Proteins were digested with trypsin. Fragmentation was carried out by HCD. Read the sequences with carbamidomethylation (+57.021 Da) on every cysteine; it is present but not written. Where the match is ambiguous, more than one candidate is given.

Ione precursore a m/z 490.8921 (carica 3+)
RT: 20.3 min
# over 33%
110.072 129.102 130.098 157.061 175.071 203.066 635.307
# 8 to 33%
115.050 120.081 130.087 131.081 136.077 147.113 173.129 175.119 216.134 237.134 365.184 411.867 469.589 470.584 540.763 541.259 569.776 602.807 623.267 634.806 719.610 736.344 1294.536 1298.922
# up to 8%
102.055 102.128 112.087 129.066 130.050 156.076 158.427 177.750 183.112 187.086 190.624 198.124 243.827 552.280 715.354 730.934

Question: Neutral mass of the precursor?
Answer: 1469.654 Da. Working: subtract the proton mass 1.00728 from the m/z, then multiply by 3.

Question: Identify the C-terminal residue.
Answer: Lysine, K.

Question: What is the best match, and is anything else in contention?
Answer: SDTSSKEIEEAM[+15.9949]K
ID confidence: 0.99

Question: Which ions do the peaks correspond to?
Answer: 102.055 -> imm E | 129.102 -> y1-H2O | 130.087 -> y1-NH3 | 147.113 -> y1 | 175.071 -> a2 | 203.066 -> b2 | 365.184 -> y3 | 540.763 -> y9++ | 602.807 -> y11-CH4SO++ | 623.267 -> y5 | 634.806 -> y11++ | 736.344 -> y6

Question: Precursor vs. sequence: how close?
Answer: Calculation gives m/z 490.8925, hence an error of -0.7 ppm.

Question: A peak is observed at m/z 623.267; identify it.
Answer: At m/z 623.267: y5, corresponding to the last 5 residues (EEAMK), charge 1+.